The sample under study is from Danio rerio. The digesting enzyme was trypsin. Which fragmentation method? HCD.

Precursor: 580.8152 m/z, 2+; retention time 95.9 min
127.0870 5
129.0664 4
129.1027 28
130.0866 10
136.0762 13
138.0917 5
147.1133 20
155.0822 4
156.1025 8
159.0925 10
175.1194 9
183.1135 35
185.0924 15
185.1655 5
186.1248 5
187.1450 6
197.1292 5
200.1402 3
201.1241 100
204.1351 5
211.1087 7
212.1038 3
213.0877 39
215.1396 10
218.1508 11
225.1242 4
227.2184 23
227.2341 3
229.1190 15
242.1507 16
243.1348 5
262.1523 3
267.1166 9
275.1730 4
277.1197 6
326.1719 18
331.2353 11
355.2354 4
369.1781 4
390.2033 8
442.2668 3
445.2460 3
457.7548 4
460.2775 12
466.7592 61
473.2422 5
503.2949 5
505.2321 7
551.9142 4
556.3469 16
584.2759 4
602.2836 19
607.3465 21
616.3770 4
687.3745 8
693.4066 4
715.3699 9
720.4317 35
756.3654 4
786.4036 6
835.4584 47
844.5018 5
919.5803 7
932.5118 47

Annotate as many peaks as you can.
129.1027 -> y1-H2O; 130.0866 -> y1-NH3; 147.1133 -> y1; 185.0924 -> int PD-CO; 197.1292 -> int VP; 200.1402 -> y2-H2O; 201.1241 -> a2; 211.1087 -> b2-H2O; 213.0877 -> int PD; 215.1396 -> int EL-CO; 218.1508 -> y2; 225.1242 -> int EL-H2O; 229.1190 -> b2; 243.1348 -> int EL; 277.1197 -> int FE; 326.1719 -> b3; 331.2353 -> y3; 390.2033 -> int LFE; 442.2668 -> y4-H2O; 457.7548 -> y8-H2O²⁺; 460.2775 -> y4; 466.7592 -> y8²⁺; 473.2422 -> int PDLF; 505.2321 -> int DLFE; 602.2836 -> int PDLFE; 607.3465 -> y5; 715.3699 -> int PDLFEL; 720.4317 -> y6; 835.4584 -> y7; 932.5118 -> y8

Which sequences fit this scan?
EVPDLFELAK (very high)

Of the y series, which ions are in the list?
y1, y2, y3, y4, y5, y6, y7 and y8.

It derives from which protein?
Zona occludens protein 1 (tjp1a, A0A8M2BG85), residues 741 to 750.